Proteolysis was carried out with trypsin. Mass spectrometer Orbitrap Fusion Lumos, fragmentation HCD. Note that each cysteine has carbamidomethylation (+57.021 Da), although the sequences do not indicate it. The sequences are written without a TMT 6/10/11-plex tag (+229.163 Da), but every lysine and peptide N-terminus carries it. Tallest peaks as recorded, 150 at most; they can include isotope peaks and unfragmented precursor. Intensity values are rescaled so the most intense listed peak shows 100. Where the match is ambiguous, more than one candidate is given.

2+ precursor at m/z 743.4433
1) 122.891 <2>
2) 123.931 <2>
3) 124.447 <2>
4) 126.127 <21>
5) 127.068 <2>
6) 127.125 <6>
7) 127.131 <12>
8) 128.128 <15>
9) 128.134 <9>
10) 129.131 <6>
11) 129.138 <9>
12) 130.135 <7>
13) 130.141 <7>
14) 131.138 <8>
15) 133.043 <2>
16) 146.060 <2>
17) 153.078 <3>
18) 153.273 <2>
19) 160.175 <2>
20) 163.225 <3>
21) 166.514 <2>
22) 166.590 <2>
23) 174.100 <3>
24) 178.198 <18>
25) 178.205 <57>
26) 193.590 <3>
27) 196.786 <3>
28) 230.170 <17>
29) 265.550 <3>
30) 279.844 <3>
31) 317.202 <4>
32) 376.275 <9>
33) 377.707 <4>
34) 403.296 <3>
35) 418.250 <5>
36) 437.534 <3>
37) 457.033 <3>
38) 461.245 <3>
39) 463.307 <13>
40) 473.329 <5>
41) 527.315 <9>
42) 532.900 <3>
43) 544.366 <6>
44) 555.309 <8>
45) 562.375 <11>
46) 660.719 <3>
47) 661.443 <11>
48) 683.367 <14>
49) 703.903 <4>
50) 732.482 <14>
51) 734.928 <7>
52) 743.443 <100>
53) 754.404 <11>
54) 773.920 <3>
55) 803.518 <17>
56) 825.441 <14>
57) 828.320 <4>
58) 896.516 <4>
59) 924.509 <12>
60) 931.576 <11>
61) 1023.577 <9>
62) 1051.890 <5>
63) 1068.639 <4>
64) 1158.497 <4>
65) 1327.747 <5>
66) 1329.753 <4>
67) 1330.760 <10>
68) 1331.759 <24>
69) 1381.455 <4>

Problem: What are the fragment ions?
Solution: y1 at 376.275, y2 at 463.307, y3 at 562.375, y4 at 661.443, y5 at 732.482, y6 at 803.518, y7 at 931.576, y8 at 1068.639, b1 at 317.202, b2 at 418.250, b3 at 555.309, b4 at 683.367, b5 at 754.404, b5++ at 377.707, b6 at 825.441, b7 at 924.509, b8 at 1023.577, y3-H2O at 544.366, a3 at 527.315, a7 at 896.516, precursor-NH3++ at 734.928, precursor++ at 743.443, whole tag at 230.170, reporter at 126.127, reporter at 127.125, reporter at 127.131, reporter at 128.128, reporter at 128.134, reporter at 129.131, reporter at 129.138, reporter at 130.135, reporter at 130.141, reporter at 131.138

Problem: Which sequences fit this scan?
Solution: STHQAAVVSK (confidence 99%)

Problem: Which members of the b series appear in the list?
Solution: b1, b2, b3, b4, b5, b6, b7 and b8.

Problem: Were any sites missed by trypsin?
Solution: Zero missed sites.